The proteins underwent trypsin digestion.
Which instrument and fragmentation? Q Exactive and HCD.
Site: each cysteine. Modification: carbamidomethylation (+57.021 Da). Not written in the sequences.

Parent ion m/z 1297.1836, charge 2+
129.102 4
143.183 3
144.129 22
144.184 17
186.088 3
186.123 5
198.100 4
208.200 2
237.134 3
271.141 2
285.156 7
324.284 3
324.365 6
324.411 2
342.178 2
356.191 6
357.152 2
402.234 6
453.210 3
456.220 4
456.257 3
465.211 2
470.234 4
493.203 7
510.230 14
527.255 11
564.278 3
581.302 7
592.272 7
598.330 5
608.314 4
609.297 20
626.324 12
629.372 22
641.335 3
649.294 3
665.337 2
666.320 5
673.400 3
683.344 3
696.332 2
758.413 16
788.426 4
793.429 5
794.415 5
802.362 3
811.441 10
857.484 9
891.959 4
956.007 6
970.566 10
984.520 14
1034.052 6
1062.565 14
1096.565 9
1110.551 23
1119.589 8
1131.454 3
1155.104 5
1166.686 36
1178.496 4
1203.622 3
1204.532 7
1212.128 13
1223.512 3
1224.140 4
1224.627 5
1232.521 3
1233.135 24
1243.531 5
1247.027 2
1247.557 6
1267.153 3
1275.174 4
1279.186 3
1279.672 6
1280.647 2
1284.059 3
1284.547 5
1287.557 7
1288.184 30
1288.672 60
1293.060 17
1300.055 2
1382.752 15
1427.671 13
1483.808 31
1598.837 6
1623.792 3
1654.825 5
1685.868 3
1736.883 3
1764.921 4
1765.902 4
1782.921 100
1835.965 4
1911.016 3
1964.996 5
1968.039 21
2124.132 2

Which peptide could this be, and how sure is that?
1) AVNANGVGKPSDTSEPVLVEARPGTK, 99%

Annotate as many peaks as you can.
y1-H2O = 129.102, int(NA) = 186.088, int(GK) = 186.123, int(NGV) = 271.141, b3 = 285.156, int(ANGV) = 342.178, b4 = 356.191, int(NANG) = 357.152, y4 = 402.234, b5-NH3 = 453.210, int(VEAR) = 456.257, b5 = 470.234, b6-NH3 = 510.230, b6 = 527.255, a7 = 598.330, b7-H2O = 608.314, b7-NH3 = 609.297, b7 = 626.324, y6 = 629.372, b8-H2O = 665.337, b8-NH3 = 666.320, b8 = 683.344, y7 = 758.413, b9-H2O = 793.429, b9-NH3 = 794.415, b9 = 811.441, y8 = 857.484, y17^2 = 891.959, y18^2 = 956.007, y9 = 970.566, y19^2 = 984.520, y20^2 = 1034.052, y21^2 = 1062.565, b22^2 = 1096.565, b12 = 1110.551, y22^2 = 1119.589, y23^2 = 1155.104, y11 = 1166.686, y24-NH3^2 = 1203.622, y24^2 = 1212.128, prec-H2O^2 = 1288.184, prec-NH3^2 = 1288.672, y13 = 1382.752, b15 = 1427.671, y14 = 1483.808, y15 = 1598.837, b17 = 1623.792, y16 = 1685.868, b18 = 1736.883, y17-H2O = 1764.921, y17-NH3 = 1765.902, y17 = 1782.921, y18 = 1911.016, b20 = 1964.996, y19 = 1968.039, y21 = 2124.132